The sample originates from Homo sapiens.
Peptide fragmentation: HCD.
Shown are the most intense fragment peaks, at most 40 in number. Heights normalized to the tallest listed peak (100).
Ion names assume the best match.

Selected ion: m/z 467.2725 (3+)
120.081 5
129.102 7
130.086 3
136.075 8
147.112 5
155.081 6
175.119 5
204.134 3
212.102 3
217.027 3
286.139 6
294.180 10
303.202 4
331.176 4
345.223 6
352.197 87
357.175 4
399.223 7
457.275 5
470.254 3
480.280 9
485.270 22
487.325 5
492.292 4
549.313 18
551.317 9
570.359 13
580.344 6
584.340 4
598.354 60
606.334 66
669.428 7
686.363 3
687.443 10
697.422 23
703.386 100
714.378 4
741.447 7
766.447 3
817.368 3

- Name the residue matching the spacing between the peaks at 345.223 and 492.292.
  Measured gap 147.069 versus residue mass 147.068: a match to phenylalanine (F).

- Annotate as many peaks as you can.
  m/z 120.081: Imm-F
m/z 155.081: int(PG)
m/z 175.119: y1
m/z 212.102: int(PGG)
m/z 286.139: int(DGI)
m/z 345.223: y3
m/z 352.197: y7++
m/z 357.175: int(ADGI)
m/z 399.223: int(DGIL)
m/z 457.275: a5
m/z 485.270: b5
m/z 492.292: y4
m/z 549.313: y5
m/z 570.359: a6
m/z 580.344: b6-H2O
m/z 598.354: b6
m/z 606.334: y6
m/z 669.428: a7
m/z 686.363: y7-NH3
m/z 697.422: b7
m/z 703.386: y7

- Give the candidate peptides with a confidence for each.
  KADGILVPGGFGIR 99%

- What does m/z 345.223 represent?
  m/z 345.223 represents y3, namely the last 3 residues (GIR), charge 1+.

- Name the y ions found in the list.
  y1, y3, y4, y5, y6 and y7.

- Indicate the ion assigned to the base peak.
  mz=703.386; ion=y7; description=the last 7 residues (PGGFGIR), charge 1+